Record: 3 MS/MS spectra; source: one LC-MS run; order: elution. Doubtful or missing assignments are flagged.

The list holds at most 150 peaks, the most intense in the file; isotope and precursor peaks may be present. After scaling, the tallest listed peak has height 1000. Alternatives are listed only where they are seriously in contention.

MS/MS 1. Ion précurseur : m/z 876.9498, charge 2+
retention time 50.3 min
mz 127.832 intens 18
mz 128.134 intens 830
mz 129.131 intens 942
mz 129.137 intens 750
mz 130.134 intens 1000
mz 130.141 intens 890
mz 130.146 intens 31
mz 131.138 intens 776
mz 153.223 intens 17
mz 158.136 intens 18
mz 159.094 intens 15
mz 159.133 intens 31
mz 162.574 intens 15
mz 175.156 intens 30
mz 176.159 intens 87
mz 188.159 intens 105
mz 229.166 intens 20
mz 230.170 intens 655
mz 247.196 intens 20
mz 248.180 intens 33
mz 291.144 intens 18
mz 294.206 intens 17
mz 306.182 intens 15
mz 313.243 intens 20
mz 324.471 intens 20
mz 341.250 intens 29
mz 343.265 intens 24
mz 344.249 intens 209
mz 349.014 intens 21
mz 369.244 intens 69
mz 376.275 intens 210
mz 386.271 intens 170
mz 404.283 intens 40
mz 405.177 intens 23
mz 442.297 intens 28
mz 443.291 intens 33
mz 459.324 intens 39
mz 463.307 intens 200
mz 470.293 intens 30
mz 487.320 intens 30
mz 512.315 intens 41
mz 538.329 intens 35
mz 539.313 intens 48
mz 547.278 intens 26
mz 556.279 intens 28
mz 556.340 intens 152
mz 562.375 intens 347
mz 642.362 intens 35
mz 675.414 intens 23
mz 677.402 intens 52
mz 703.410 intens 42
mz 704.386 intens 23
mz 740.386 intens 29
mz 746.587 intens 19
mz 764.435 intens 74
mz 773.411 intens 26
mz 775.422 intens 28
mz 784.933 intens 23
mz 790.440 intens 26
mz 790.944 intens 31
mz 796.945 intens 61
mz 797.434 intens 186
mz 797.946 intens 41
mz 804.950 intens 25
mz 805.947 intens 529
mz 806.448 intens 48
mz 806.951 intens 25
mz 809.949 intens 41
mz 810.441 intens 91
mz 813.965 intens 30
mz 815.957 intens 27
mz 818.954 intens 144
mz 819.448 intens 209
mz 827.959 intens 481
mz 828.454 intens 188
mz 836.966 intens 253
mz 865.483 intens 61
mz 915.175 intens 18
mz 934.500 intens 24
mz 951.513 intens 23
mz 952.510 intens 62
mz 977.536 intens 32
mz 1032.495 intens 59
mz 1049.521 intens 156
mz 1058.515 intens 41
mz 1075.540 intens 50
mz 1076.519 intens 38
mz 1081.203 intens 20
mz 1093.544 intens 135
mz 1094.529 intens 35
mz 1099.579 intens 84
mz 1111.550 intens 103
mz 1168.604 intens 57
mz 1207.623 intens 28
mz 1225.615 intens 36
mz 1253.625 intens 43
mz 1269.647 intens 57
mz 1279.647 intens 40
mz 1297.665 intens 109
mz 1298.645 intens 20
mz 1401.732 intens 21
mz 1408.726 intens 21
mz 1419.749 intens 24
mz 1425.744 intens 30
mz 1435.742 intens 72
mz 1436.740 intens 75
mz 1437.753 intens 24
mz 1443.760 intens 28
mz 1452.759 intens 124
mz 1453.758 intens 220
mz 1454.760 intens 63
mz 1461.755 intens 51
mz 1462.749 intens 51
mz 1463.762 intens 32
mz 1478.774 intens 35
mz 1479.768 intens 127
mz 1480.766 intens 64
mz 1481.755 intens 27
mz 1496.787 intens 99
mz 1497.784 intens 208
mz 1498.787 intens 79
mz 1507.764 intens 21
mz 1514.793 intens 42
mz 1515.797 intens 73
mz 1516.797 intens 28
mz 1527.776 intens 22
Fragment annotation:
y1	376.28
y2	463.31
y3	562.38
y4	677.40
y5	764.44
y6	865.48
y7	952.51
y8	1099.58
b1	386.27
b2	487.32
y7-H2O	934.50
y9-H3PO4	1168.60
y10-H3PO4	1269.65
b2-NH3	470.29
b3-H3PO4	556.34
b4-H3PO4	703.41
b5-H3PO4	790.44
b8-H3PO4	1093.54
b8-H3PO4++	547.28
b10-H3PO4	1279.65
a2	459.32
prec-H3PO4++	827.96
tag ion	230.17
tag reporter	128.13
tag reporter	129.13
tag reporter	129.14
tag reporter	130.13
tag reporter	130.14
tag reporter	130.15
tag reporter	131.14
prec-H3PO4++ isotope	828.45
Likeliest peptide: [TMT6plex]-RTS[Phospho]FSTSDVSK[TMT6plex], high / [TMT6plex]-RTSFS[Phospho]TSDVSK[TMT6plex], very low

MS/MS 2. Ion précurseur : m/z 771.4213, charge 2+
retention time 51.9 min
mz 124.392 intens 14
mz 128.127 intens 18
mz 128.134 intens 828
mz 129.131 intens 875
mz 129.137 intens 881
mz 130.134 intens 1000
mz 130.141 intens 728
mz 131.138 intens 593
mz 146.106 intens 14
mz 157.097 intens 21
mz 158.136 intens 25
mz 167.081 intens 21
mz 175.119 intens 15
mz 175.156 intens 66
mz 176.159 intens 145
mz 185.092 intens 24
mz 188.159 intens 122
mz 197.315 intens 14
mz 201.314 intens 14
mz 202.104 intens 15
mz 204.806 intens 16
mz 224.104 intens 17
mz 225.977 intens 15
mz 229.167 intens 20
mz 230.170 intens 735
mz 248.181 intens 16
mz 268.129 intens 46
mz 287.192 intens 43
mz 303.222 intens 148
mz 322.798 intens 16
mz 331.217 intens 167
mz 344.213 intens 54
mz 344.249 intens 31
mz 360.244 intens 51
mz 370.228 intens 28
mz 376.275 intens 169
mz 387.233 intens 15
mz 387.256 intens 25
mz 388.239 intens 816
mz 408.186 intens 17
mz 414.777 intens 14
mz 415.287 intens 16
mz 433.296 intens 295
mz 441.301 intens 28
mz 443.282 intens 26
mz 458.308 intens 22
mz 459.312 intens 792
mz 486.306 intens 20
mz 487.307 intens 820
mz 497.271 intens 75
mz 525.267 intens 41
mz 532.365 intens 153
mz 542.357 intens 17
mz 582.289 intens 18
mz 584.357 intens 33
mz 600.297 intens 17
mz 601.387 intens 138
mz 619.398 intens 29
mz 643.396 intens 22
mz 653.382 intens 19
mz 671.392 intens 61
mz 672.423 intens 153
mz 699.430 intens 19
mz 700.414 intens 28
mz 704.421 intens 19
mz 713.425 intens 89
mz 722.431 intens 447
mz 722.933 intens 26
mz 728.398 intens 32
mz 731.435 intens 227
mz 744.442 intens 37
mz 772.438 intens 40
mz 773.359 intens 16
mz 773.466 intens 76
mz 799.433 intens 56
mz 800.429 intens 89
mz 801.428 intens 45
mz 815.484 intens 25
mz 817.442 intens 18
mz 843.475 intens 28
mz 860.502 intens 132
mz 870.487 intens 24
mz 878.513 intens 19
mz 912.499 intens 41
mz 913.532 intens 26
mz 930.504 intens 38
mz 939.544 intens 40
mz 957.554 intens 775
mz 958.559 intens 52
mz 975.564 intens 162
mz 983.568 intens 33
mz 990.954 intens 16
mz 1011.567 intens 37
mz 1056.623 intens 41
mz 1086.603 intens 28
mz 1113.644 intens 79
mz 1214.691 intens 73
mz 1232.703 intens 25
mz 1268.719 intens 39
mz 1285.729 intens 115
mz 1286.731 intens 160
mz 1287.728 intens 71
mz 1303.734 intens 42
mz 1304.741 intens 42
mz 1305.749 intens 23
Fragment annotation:
y1	376.28
y2	433.30
y3	532.37
b1	331.22
b2	388.24
b3	487.31
b4	584.36
b5	671.39
b7	843.48
y2-H2O	415.29
y4-H3PO4	601.39
y5-H3PO4	672.42
y6-H3PO4	773.47
y7-H3PO4	860.50
y8-H3PO4	957.55
y9-H3PO4	1056.62
y10-H3PO4	1113.64
b2-H2O	370.23
b5-H2O	653.38
b8-H3PO4	912.50
b9-H3PO4	1011.57
a1	303.22
a2	360.24
a3	459.31
a5	643.40
a7	815.48
prec-H3PO4++	722.43
internal GV	157.10
internal PS-H2O	167.08
internal PS	185.09
tag ion	230.17
tag reporter	128.13
tag reporter	128.13
tag reporter	129.13
tag reporter	129.14
tag reporter	130.13
tag reporter	130.14
tag reporter	131.14
prec-H3PO4++ isotope	722.93
y8-H3PO4 isotope	958.56
Likeliest peptide: [TMT6plex]-TGVPSTAS[Phospho]VGK[TMT6plex], very high

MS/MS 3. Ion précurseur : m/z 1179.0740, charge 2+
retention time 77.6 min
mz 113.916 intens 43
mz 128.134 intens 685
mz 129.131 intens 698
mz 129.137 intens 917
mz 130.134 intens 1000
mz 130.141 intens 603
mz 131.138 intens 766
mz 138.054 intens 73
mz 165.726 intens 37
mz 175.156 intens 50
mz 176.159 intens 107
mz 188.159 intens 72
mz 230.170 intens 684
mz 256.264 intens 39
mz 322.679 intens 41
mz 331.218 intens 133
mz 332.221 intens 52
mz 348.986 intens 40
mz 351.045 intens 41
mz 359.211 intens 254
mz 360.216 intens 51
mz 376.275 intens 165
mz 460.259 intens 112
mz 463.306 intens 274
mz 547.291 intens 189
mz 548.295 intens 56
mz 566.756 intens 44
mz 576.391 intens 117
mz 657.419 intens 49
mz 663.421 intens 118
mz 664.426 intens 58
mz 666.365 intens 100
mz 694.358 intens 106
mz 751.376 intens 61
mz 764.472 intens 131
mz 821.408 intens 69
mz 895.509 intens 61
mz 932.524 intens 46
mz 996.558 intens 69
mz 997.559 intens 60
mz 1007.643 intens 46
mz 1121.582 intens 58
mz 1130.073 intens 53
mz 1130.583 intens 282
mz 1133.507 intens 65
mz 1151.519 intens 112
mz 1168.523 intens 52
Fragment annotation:
y1	376.28
y2	463.31
y3	576.39
y4	663.42
y5	764.47
y6	895.51
y7	996.56
b1	359.21
b2	460.26
b3	547.29
b4	694.36
b5	751.38
a1	331.22
a4	666.37
prec-H3PO4++	1130.07
tag ion	230.17
tag reporter	128.13
tag reporter	129.13
tag reporter	129.14
tag reporter	130.13
tag reporter	130.14
tag reporter	131.14
a1 isotope	332.22
b1 isotope	360.22
b3 isotope	548.30
y4 isotope	664.43
y7 isotope	997.56
Likeliest peptide: [TMT6plex]-ETSFGS[Phospho]SENITMTSLSK[TMT6plex], low / [TMT6plex]-ETSFGSS[Phospho]ENITMTSLSK[TMT6plex], low / [TMT6plex]-ETSFGSSENIT[Phospho]MTSLSK[TMT6plex], very low

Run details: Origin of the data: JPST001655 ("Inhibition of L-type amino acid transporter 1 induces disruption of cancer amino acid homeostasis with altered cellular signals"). Material from Homo sapiens was analysed. Sample conditions: material: biliary tract cancer cells; strain: KKU-213; time: 30 min; extract: Fe(III)-IMAC phosphopeptide enrichment. The sample was digested using trypsin. The spectra were recorded on Q Exactive.